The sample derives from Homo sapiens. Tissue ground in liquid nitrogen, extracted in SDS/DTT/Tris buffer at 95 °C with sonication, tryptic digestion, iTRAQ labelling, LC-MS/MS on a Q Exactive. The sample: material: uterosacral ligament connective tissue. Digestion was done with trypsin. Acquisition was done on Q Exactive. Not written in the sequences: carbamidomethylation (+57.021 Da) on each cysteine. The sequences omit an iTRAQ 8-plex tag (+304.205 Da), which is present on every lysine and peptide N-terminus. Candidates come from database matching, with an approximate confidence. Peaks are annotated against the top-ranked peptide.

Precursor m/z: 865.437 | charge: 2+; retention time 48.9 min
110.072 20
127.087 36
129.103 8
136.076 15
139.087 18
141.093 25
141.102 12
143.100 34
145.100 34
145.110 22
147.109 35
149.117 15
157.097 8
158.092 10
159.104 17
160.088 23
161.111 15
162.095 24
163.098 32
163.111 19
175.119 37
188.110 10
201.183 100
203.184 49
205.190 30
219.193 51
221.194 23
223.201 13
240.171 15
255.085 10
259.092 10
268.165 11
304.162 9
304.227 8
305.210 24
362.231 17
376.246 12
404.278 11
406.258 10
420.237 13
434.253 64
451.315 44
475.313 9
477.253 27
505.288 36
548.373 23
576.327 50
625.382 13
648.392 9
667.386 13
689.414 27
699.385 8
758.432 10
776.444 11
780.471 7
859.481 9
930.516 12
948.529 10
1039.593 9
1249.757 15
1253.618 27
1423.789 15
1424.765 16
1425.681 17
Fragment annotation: 175.119 = y1+ +R, 699.385 = y5+, 1253.618 = y11+, 362.231 = b1+ +G, 477.253 = b2+ +D, 158.092 = y1-NH3+, 136.076 = Imm-Y
Putative peptide: GDGSPSPEYTLFR
Probability: 90%
Calculated mass: 1728.8626 Da
Intensity explained: 10%
Backbone bonds with an ion: 4 of 12
Observed mass: 1728.859 Da